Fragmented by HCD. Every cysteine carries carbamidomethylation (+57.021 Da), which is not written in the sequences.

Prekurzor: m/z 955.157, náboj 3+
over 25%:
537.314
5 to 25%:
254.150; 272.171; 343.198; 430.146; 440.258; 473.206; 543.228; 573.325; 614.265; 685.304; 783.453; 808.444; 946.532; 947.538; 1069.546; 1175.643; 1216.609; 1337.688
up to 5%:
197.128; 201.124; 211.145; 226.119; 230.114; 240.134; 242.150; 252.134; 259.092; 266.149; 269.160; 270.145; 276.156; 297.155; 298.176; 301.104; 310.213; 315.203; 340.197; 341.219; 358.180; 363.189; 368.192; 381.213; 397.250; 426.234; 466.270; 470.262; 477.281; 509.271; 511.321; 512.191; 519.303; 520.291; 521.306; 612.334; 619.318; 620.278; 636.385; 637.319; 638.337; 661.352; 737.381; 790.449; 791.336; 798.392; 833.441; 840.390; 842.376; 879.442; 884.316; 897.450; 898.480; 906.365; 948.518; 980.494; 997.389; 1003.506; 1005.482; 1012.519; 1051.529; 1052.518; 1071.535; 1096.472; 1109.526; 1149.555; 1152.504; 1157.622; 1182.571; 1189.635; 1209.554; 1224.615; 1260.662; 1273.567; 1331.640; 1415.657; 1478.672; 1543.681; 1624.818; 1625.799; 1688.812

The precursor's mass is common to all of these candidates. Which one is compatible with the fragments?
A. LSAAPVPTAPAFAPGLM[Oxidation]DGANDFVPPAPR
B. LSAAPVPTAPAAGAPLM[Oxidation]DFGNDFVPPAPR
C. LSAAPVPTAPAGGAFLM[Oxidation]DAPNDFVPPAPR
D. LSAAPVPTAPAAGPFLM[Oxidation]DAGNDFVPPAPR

(B)
The counts of b and y ions that match are 11 for A, 15 for B, 11 for C and 12 for D.

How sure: 0.99
Identified fragments: {"197.128": "internal PV", "201.124": "b2", "211.145": "internal PL", "226.119": "internal GAP", "230.114": "internal SAA", "240.134": "internal AAP", "252.134": "internal PTA-H2O", "254.150": "b3-H2O", "266.149": "internal PPA", "269.160": "y5^2+", "270.145": "internal PTA", "272.171": "y2", "297.155": "internal PAAG", "298.176": "internal VPT", "315.203": "a4", "343.198": "b4", "358.180": "internal PLM[Oxidation]", "368.192": "internal PAAGA", "466.270": "internal PVPTA", "473.206": "internal PLM[Oxidation]D", "509.271": "internal PTAPAA", "520.291": "y5-NH3", "521.306": "b6-H2O", "537.314": "y5", "620.278": "internal PLM[Oxidation]DF", "636.385": "y6", "783.453": "y7", "790.449": "b9-H2O", "898.480": "y8", "1012.519": "y9", "1051.529": "y10-H2O", "1052.518": "y10-NH3", "1069.546": "y10", "1157.622": "b14-H2O", "1175.643": "b14", "1216.609": "y11", "1331.640": "y12", "1478.672": "y13", "1624.818": "y15-CH4SO", "1688.812": "y15"}